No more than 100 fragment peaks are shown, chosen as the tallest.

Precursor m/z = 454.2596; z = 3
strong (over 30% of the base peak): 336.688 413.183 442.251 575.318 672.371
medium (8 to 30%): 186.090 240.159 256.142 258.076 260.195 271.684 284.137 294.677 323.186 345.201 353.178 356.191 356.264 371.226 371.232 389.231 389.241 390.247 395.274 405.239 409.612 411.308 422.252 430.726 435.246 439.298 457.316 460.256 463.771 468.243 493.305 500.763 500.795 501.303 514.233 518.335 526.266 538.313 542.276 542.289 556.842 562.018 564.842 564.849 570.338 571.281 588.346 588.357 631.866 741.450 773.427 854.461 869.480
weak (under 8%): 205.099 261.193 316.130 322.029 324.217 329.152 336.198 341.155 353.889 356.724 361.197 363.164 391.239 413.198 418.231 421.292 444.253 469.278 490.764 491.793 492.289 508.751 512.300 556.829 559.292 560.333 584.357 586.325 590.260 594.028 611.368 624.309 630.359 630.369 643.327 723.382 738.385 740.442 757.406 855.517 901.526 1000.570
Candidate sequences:
* TMKVKTPWELK [very strong, 99%]
PTMs: none
Chemical formula: C63H105N15O16S
Calculated mass: 1359.7584 Da
Share of listed intensity explained: 48%
Bond coverage: 9 of 10
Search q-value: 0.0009
Observed mass: 1359.757 Da
Residues the ladder does not order: L10-K11
Fragment annotation:
m/z 672.37: y_5
m/z 413.18: PWE internal
m/z 336.69: y_5^2+
m/z 442.25: b_4-H2O
m/z 575.32: y_4
m/z 260.20: y_2
m/z 514.23: TPWE internal
m/z 460.26: b_4
m/z 500.80: y_8^2+
m/z 773.43: y_6
m/z 356.26: KVK internal
m/z 564.84: y_9^2+
m/z 389.24: y_3
m/z 542.29: b_9-H2O^2+
m/z 526.27: PWEL internal
m/z 345.20: b_6^2+
m/z 371.23: y_3-H2O
m/z 588.36: b_5
m/z 570.34: b_5-H2O
m/z 294.68: b_5^2+
m/z 457.32: KVKT internal
m/z 336.20: b_6-H2O^2+
m/z 901.53: y_7
m/z 491.79: y_8-H2O^2+
m/z 205.10: a_2
m/z 492.29: y_8-NH3^2+
m/z 1000.57: y_8
m/z 361.20: b_3
m/z 630.36: y_10^2+

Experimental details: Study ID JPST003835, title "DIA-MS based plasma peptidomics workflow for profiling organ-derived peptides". The sample was obtained from Mus musculus. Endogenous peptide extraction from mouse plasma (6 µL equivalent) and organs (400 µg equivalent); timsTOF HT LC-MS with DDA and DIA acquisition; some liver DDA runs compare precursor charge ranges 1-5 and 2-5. Sample conditions: material: kidney; extract: endogenous peptide extract. Prep note: protease digestion skipped. Data acquired on timsTOF HT.